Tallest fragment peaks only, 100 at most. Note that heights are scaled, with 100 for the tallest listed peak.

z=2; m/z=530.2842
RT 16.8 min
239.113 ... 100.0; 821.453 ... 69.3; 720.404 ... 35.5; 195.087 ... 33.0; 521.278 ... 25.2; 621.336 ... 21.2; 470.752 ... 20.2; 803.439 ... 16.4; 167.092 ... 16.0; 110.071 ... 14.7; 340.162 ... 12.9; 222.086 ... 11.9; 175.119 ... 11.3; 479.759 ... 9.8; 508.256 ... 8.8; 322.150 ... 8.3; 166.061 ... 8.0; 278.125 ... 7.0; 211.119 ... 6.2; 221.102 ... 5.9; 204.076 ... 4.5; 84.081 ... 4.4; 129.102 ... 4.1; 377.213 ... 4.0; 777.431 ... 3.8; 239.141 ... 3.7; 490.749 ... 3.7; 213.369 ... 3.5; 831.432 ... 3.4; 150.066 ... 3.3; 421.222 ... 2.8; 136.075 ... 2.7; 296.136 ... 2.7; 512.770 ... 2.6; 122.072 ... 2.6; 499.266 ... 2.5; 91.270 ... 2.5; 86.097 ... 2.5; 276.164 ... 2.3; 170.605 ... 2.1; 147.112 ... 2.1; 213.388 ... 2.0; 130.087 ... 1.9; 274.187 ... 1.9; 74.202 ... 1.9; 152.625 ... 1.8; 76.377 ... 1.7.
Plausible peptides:
* THTVIMTTR (prob. 0.99)
Formula: C44H78N14O14S
Cleavages seen: 8 of 8
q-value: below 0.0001
Residues the ladder does not order: none
Annotation: 86.097 = imm(L/I), 110.071 = imm(H), 175.119 = y1, 211.119 = a2, 221.102 = b2-H2O, 239.113 = b2, 276.164 = y2, 322.150 = b3-H2O, 340.162 = b3, 377.213 = y3, 421.222 = b4-H2O, 470.752 = y8-H2O(2+), 479.759 = y8(2+), 508.256 = y4, 521.278 = precursor-H2O(2+), 621.336 = y5, 720.404 = y6, 803.439 = y7-H2O, 821.453 = y7

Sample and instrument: Sample: Maribacter sp. MAR_2009_72. The sample: strain: MAR_2009_72 (DSM 29384); material: cells; medium: HaHa_100V with 0.3 g/L casamino acids; treatment: galactose; dose: 2 g/L; time: harvest at OD600 0.25. Digestion of the proteins employed trypsin. Acquisition: HCD on Q Exactive HF.